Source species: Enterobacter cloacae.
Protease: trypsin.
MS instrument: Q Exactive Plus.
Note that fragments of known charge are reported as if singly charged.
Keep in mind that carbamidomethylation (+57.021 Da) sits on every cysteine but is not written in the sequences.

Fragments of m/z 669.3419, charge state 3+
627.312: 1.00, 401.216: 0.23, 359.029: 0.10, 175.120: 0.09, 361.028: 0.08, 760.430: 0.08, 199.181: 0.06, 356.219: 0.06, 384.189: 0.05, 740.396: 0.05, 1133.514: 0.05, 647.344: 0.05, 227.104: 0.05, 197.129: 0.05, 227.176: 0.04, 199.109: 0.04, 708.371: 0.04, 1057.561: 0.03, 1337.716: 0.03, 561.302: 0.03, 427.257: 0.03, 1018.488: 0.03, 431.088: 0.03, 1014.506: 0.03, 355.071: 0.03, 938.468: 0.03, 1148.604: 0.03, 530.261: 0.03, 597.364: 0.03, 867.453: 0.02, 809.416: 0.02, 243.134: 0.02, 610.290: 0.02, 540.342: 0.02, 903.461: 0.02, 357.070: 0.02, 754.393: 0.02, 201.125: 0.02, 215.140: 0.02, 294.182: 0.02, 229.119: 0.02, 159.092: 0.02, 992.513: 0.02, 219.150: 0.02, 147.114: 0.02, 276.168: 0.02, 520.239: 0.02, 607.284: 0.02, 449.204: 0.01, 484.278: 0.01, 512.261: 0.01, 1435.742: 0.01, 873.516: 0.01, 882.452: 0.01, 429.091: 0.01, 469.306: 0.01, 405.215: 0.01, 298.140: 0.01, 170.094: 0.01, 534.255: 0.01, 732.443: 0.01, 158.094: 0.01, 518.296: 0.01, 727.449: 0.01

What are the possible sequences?
IIELAGYLDS[+27.9949]YIPEPER
Probability: 90%
Other candidates: nothing close

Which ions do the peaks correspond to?
* 158.094 = y1-NH3
* 175.120 = y1
* 199.109 = int. PE-CO
* 199.181 = a2
* 201.125 = int. LD-CO
* 215.140 = int. IE-CO
* 227.104 = int. PE
* 227.176 = b2
* 229.119 = int. LD
* 243.134 = int. IE
* 356.219 = b3
* 384.189 = y3-NH3
* 401.216 = y3
* 405.215 = int. LAGY
* 427.257 = int. IELA
* 449.204 = int. GYLD
* 469.306 = b4
* 530.261 = y4
* 540.342 = b5
* 597.364 = b6
* 610.290 = y5-NH3
* 627.312 = y5
* 740.396 = y6
* 760.430 = b7
* 873.516 = b8
* 903.461 = y7
* 1018.488 = y8
* 1133.514 = y9

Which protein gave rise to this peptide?
Elongation factor Tu (tuf1, A0A377LNW2), residues 189 to 205 (other genes whose proteins hold it: 2).

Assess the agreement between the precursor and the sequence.
The deviation from the calculated m/z of 669.3421 is -0.3 ppm.

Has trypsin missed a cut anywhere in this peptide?
There are none.

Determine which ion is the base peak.
At m/z 627.312: y5, corresponding to the last 5 residues (PEPER), charge 1+.